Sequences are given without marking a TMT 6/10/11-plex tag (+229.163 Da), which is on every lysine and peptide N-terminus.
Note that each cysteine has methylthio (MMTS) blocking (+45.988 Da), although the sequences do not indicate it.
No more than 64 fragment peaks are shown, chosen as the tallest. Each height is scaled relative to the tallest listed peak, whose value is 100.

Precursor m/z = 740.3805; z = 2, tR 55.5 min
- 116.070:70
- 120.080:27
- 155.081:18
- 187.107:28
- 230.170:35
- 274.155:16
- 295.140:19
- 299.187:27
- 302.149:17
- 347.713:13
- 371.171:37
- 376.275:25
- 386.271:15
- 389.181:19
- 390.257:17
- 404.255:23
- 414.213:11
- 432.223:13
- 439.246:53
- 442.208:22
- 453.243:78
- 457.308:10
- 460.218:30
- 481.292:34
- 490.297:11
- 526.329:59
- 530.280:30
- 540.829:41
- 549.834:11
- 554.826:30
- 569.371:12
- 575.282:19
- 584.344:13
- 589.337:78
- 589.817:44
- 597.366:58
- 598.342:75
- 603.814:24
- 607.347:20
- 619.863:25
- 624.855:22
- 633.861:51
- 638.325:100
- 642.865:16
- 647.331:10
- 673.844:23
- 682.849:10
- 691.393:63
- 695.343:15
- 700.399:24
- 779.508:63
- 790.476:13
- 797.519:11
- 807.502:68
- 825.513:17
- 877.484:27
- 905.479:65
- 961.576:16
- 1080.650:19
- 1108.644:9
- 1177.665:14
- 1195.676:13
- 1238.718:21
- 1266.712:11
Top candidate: RAS(ph)APLPGFSAP (prob. 0.99)
Modifications: phosphorylation on S3 | Chemical formula: C61[13C]4H104N16[15N]O20P | Theoretical neutral mass: 1478.7486 Da | Explained intensity: 62% | Cleavages seen: 8 of 11 | Protein match: Heat shock protein beta-6 (Hspb6, Q5EBG6) | Location: 14-25 | Organism: Mus musculus | Precursor neutral mass: 1478.746 Da | Cleavage: one end was not made by the enzyme
Peaks accounted for:
| m/z | ion |
|---|---|
| 116.070 | y1 |
| 120.080 | imm F |
| 155.081 | PG internal |
| 187.107 | y2 |
| 230.170 | tag ion |
| 302.149 | PGF internal |
| 386.271 | b1 |
| 389.181 | PGFS internal |
| 404.255 | b6-H3PO4 2+ |
| 453.243 | b6 2+ |
| 457.308 | b2 |
| 460.218 | y5-H2O |
| 481.292 | b8-H3PO4 2+ |
| 526.329 | b3-H3PO4 |
| 530.280 | b8 2+ |
| 554.826 | b9-H3PO4 2+ |
| 575.282 | y6 |
| 597.366 | b4-H3PO4 |
| 598.342 | b10-H3PO4 2+ |
| 603.814 | b9 2+ |
| 633.861 | b11-H3PO4 2+ |
| 638.325 | b10-H2O 2+ |
| 647.331 | b10 2+ |
| 673.844 | b11-H2O 2+ |
| 682.849 | b11 2+ |
| 691.393 | precursor-H3PO4 2+ |
| 695.343 | b4 |
| 807.502 | b6-H3PO4 |
| 877.484 | a6 |
| 905.479 | b6 |
| 961.576 | b8-H3PO4 |
| 1108.644 | b9-H3PO4 |
| 1195.676 | b10-H3PO4 |
| 1266.712 | b11-H3PO4 |

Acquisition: Organism(s): Mus musculus. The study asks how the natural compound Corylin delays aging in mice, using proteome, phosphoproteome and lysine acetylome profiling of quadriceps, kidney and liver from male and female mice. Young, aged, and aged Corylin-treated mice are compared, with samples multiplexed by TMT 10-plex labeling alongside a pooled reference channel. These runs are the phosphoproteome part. Conditions of this sample: strain: C57BL/6J; material: quadriceps muscle; extract: TiO2 phosphopeptide enrichment (acetyl-lysine flow-through); sex: female; mixed groups: young, aged, aged + Corylin, pooled reference. The peptides result from digestion with trypsin. Instrument for these spectra: Orbitrap Fusion Lumos.